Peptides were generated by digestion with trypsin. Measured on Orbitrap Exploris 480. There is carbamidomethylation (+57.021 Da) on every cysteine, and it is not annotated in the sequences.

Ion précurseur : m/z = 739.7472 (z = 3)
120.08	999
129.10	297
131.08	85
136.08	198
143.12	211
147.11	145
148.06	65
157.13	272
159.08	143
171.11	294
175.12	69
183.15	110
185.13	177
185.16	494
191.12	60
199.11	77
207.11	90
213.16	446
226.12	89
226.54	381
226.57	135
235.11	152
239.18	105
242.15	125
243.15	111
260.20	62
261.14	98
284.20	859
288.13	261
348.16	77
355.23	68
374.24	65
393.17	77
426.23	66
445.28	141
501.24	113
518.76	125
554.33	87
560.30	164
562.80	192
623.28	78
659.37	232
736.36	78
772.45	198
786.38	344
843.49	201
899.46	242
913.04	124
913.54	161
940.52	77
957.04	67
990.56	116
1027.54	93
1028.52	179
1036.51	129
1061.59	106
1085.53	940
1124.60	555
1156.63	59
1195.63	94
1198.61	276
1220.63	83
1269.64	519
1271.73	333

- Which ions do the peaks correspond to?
  120.08,imm F
284.20,internal ALV
1271.73,y12
129.10,y1-H2O
288.13,b3-H2O
659.37,y6
843.49,y8
772.45,y7
560.30,y5
147.11,y1
159.08,b2
445.28,y4
990.56,y9
1061.59,y10
1027.54,b20-NH3++
554.33,internal PTLNK
131.08,a2
393.17,b4
426.23,internal PTLN
374.24,y3
260.20,y2
1156.63,b11

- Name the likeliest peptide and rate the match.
  GTFSPTLNKPIAFALVDANIK [very strong, 99%]

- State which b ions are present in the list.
  b2, b4 and b11.

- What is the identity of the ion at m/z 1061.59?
  For m/z 1061.59, the assignment is y10: the last 10 residues (AFALVDANIK), charge 1+.